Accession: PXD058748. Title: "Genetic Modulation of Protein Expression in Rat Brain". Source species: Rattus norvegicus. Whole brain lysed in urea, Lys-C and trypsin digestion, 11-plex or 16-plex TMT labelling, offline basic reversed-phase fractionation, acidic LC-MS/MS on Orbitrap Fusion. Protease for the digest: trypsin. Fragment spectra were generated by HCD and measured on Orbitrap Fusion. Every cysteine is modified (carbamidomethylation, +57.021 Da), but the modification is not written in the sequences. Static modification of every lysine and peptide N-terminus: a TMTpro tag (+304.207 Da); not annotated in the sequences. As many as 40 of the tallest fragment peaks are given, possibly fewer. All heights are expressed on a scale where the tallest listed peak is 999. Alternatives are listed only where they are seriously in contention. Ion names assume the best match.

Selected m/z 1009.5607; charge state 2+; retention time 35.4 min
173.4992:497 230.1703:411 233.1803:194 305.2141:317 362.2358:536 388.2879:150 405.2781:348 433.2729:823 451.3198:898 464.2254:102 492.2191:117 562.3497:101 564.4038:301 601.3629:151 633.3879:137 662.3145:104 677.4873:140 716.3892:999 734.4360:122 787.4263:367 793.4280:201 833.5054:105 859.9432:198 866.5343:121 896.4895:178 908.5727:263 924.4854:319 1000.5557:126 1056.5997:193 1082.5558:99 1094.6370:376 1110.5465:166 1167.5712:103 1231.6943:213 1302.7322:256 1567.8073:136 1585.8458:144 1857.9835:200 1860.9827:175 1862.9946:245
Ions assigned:
451.3198 → y1 +K
564.4038 → y2 +L
677.4873 → y3 +L
908.5727 → y6 +GSS
1094.6370 → y8 +GE
1231.6943 → y9 +H
1302.7322 → y10 +A
1585.8458 → y13 +PAD
793.4280 → y13^2
362.2358 → b1 +G
433.2729 → b2 +A
601.3629 → b4 +PA
716.3892 → b5 +D
787.4263 → b6 +A
924.4854 → b7 +H
1110.5465 → b9 +GE
1167.5712 → b10 +G
1567.8073 → b14
662.3145 → b12-H2O^2
405.2781 → a2
896.4895 → a7
1082.5558 → a9
1000.5557 → prec-H2O^2
492.2191 → int(PADAH)
305.2141 → whole tag
Sequence: GAPADAHGEGSSLLK (99%)
Mods: only the fixed ones; Elemental formula: C75[13C]14H146N20[15N]4O28; Error: -1.0 ppm; Matched intensity: 72%; Bonds covered: 11 of 14; Protein: Oxidation resistance protein 1 (Oxr1, Q4V8B0); Protein positions: 526-540; Residues the ladder does not order: P3-A4, G8-E9